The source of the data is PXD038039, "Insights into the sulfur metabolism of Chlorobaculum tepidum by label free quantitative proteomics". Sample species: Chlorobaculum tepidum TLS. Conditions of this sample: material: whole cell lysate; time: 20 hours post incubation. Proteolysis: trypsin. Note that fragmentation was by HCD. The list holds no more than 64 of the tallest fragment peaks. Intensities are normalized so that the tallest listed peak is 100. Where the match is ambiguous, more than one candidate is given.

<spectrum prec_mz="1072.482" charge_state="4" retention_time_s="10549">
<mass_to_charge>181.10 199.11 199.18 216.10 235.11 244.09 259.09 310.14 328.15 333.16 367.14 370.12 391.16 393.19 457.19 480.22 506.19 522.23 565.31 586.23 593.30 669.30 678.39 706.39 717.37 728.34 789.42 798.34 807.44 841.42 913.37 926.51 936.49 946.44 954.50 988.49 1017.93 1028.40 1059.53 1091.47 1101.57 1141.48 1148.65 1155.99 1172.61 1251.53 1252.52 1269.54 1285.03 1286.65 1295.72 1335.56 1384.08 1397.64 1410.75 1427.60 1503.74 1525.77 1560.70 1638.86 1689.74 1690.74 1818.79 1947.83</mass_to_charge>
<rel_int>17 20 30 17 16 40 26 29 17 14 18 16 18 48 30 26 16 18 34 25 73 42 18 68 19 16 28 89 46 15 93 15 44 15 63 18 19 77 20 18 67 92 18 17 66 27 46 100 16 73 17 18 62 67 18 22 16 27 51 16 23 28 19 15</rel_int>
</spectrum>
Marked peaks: {"y3+": 393.19, "y4+": 522.23, "y5+": 669.30, "y6+": 798.34, "y7+": 913.37, "y7++": 457.19, "y8+": 1028.40, "y9+": 1141.48, "y10+": 1269.54, "y11+": 1397.64, "y12+": 1560.70, "y13+": 1689.74, "y14+": 1818.79, "y15+": 1947.83, "y16++": 1017.93, "y17++": 1091.47, "y18++": 1155.99, "y20++": 1285.03, "y21++": 1335.56, "y22++": 1384.08, "y23++": 1427.60, "b5+": 593.30, "b6+": 706.39, "b7+": 807.44, "b8+": 954.50, "b9+": 1101.57, "b10+": 1172.61, "b11+": 1286.65, "b12++": 717.37, "y6-NH3++": 391.16, "y8-NH3++": 506.19, "y10-H2O+": 1251.53, "y10-NH3+": 1252.52, "b7-H2O+": 789.42, "b8-H2O+": 936.49, "b13-NH3+": 1503.74, "a2+": 199.18, "a5+": 565.31, "a6+": 678.39, "a8+": 926.51, "int PT-H2O": 181.10, "int PT": 199.11, "int FS": 235.11, "int EE": 259.09, "int PTE-H2O": 310.14, "int PTE": 328.15, "int FAN": 333.16, "int NDH": 367.14, "int INDH": 480.22, "int PTEEE": 586.23, "y13+ M+1": 1690.74}
Possible peptides:
* IINDHITFFANFSPTEEEFSEEEYKQLDDEFESMR (confident, 99%)
Intensity explained: 88% | Bonds covered: 27 of 34 | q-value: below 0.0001 | Neutral mass: 4285.899 Da